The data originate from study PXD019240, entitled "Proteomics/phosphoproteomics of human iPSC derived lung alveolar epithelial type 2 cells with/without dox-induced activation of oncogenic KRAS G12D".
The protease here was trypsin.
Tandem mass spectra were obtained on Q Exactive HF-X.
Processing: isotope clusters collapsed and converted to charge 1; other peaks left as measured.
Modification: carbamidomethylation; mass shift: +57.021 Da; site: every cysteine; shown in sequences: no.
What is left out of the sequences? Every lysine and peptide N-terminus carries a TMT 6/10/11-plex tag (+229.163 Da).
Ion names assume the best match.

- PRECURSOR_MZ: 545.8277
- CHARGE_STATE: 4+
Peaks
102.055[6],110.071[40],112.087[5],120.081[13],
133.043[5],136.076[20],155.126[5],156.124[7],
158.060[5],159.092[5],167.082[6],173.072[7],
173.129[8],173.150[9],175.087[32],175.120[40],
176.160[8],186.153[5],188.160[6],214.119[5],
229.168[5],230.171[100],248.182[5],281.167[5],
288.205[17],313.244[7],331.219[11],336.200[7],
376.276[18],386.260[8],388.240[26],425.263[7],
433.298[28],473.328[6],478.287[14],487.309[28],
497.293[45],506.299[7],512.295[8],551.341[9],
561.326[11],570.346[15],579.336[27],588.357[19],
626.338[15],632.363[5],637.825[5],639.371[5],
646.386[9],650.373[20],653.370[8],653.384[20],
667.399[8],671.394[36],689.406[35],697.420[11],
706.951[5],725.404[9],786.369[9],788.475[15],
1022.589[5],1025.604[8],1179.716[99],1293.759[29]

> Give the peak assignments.
376.28 y1 +K, 433.30 y2 +G, 725.40 y4 +YE, 1179.72 y6 +PK, 1293.76 y7 +N, 388.24 b2 +SA, 487.31 b3 +V, 588.36 b4 +T, 689.41 b5 +T, 788.48 b6 +V, 570.35 b4-H2O, 671.39 b5-H2O, 632.36 int KYE-H2O, 650.37 int KYE, 102.06 immonium E, 136.08 immonium Y, 230.17 cleaved tag

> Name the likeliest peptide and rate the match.
#1 SAVTTVVNPKYEGK	firm

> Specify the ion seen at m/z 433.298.
For m/z 433.298, the assignment is y2: the last 2 residues (GK), charge 1+.

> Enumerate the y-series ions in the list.
y1, y2, y4, y6 and y7.